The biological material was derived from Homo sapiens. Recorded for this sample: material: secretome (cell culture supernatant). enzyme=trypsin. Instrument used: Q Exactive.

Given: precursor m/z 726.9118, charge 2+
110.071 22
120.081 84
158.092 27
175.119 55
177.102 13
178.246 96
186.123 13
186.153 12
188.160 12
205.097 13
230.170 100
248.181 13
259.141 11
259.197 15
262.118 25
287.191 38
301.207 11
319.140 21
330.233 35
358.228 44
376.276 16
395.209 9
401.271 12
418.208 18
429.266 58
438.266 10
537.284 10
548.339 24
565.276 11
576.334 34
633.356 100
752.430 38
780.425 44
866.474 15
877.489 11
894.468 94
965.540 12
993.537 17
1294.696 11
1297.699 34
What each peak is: imm(F) 120.081 | y1-NH3 158.092 | y1 175.119 | FG-CO internal 177.102 | FG internal 205.097 | whole tag 230.170 | y2-NH3 259.141 | a1 259.197 | FN internal 262.118 | b1 287.191 | GFN internal 319.140 | a2 330.233 | b2 358.228 | a3 401.271 | GFNV internal 418.208 | b3 429.266 | a4 548.339 | b4 576.334 | b5 633.356 | a6 752.430 | b6 780.425 | a7 866.474 | y8 877.489 | b7 894.468 | a8 965.540 | b8 993.537
Possible identities:
1) [TMT6plex]-GAAFGFNVIATR | 0.99
PTMs: a TMT 6/10/11-plex tag on the N-terminus; Molecular formula: C64[13C]4H106N17[15N]O17; Precursor error: +0.2 ppm; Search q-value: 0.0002; Protein's organism: Homo sapiens; Observed mass: 1451.809 Da; Stretches of unproven order: I9-T11